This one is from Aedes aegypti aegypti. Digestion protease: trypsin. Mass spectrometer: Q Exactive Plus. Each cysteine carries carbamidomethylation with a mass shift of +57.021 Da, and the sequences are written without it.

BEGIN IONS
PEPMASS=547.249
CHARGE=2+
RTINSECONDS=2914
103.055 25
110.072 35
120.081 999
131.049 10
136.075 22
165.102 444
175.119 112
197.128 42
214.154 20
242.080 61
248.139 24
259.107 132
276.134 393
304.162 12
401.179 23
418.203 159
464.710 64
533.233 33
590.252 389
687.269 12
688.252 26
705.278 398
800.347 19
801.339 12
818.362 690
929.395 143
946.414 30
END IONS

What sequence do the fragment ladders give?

A neutral mass of 1092.483 Da follows from the precursor at m/z 547.249 with charge 2+.

Reading the y ions from the C-terminus, with water plus a proton (19.018) as the start:
y1 175.119: +156.101 = R
y2 304.162: +129.043 = E
y3 418.203: +114.041 = N
y4 533.233: +115.030 = D
y5 590.252: +57.019 = G
y6 705.278: +115.026 = D
y7 818.362: +113.084 = L/I
y8 946.414: +128.052 = Q
From the final y ion to the whole peptide (MH+): 147.08 = F

The matching sequence is FQIDGDNER, which has a calculated mass of 1092.484 Da. The ladders do not distinguish L from I.

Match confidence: confident
Ion assignments: 120.081 (F immonium), 175.119 (y1), 248.139 (a2), 259.107 (b2-17), 276.134 (b2), 304.162 (y2), 401.179 (y3-17), 418.203 (y3), 464.710 (y8-18^2), 533.233 (y4), 590.252 (y5), 687.269 (y6-18), 688.252 (y6-17), 705.278 (y6), 800.347 (y7-18), 801.339 (y7-17), 818.362 (y7), 929.395 (y8-17), 946.414 (y8)